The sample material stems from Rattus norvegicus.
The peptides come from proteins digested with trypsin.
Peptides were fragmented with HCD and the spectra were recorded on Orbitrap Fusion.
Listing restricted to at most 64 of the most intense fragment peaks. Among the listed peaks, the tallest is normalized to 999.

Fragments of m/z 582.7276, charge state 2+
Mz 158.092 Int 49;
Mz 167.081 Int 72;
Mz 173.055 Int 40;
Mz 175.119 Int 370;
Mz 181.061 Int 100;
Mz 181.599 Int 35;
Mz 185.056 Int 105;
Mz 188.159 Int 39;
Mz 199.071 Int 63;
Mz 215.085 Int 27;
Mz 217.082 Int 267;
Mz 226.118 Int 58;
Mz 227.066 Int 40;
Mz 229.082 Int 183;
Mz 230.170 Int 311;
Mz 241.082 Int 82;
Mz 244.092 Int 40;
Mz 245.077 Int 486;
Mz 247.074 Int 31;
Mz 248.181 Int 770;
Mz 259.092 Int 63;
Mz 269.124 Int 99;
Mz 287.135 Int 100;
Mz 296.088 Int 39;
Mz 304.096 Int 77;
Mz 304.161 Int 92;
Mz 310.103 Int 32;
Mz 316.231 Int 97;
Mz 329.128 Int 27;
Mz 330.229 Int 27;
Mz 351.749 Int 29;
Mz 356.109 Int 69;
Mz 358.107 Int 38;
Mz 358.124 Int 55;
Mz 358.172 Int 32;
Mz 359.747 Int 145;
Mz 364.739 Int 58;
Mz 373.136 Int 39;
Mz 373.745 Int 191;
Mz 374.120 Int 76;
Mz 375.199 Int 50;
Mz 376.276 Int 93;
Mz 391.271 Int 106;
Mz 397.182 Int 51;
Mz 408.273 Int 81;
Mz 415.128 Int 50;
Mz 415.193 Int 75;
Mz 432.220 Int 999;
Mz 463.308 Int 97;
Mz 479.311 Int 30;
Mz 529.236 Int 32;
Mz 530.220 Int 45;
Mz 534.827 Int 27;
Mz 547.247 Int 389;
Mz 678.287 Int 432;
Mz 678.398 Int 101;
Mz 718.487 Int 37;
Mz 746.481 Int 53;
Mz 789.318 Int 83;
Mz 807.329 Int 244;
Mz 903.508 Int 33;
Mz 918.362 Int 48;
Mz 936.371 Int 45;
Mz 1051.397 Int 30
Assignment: (+42.01)-ADEEMDGAER
Est. probability: 99%
Modifications: acetylation on the N-terminus; Molecular formula: C44H69N13O22S; Calculated monoisotopic mass: 1163.4401 Da; Error: +0.5 ppm; Intensity explained: 60%; Backbone bonds with an ion: 9 of 9; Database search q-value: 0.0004; Source protein: E3 ubiquitin-protein ligase (Ubr1, D5MTG9); Species: Rattus norvegicus; Neutral mass: 1163.441 Da; Residues whose order the peaks leave open: none
Ion assignments:
Mz 158.092 Int 49 <y1-NH3>;
Mz 167.081 Int 72 <?>;
Mz 173.055 Int 40 <internal DG>;
Mz 175.119 Int 370 <y1>;
Mz 181.061 Int 100 <?>;
Mz 181.599 Int 35 <?>;
Mz 185.056 Int 105 <?>;
Mz 188.159 Int 39 <?>;
Mz 199.071 Int 63 <?>;
Mz 215.085 Int 27 <?>;
Mz 217.082 Int 267 <internal DE-CO>;
Mz 226.118 Int 58 <?>;
Mz 227.066 Int 40 <internal DE-H2O>;
Mz 229.082 Int 183 <b2>;
Mz 230.170 Int 311 <?>;
Mz 241.082 Int 82 <internal EE-H2O>;
Mz 244.092 Int 40 <internal DGA>;
Mz 245.077 Int 486 <internal DE>;
Mz 247.074 Int 31 <internal MD>;
Mz 248.181 Int 770 <?>;
Mz 259.092 Int 63 <internal EE>;
Mz 269.124 Int 99 <?>;
Mz 287.135 Int 100 <y2-NH3>;
Mz 296.088 Int 39 <?>;
Mz 304.096 Int 77 <internal MDG>;
Mz 304.161 Int 92 <y2>;
Mz 310.103 Int 32 <?>;
Mz 316.231 Int 97 <?>;
Mz 329.128 Int 27 <?>;
Mz 330.229 Int 27 <?>;
Mz 351.749 Int 29 <?>;
Mz 356.109 Int 69 <internal DEE-H2O>;
Mz 358.107 Int 38 <?>;
Mz 358.124 Int 55 <b3>;
Mz 358.172 Int 32 <y3-NH3>;
Mz 359.747 Int 145 <?>;
Mz 364.739 Int 58 <?>;
Mz 373.136 Int 39 <internal DGAE>;
Mz 373.745 Int 191 <?>;
Mz 374.120 Int 76 <internal DEE>;
Mz 375.199 Int 50 <y3>;
Mz 376.276 Int 93 <?>;
Mz 391.271 Int 106 <?>;
Mz 397.182 Int 51 <?>;
Mz 408.273 Int 81 <?>;
Mz 415.128 Int 50 <?>;
Mz 415.193 Int 75 <y4-NH3>;
Mz 432.220 Int 999 <y4>;
Mz 463.308 Int 97 <?>;
Mz 479.311 Int 30 <?>;
Mz 529.236 Int 32 <y5-H2O>;
Mz 530.220 Int 45 <y5-NH3>;
Mz 534.827 Int 27 <?>;
Mz 547.247 Int 389 <y5>;
Mz 678.287 Int 432 <y6>;
Mz 678.398 Int 101 <?>;
Mz 718.487 Int 37 <?>;
Mz 746.481 Int 53 <?>;
Mz 789.318 Int 83 <y7-H2O>;
Mz 807.329 Int 244 <y7>;
Mz 903.508 Int 33 <?>;
Mz 918.362 Int 48 <y8-H2O>;
Mz 936.371 Int 45 <y8>;
Mz 1051.397 Int 30 <y9>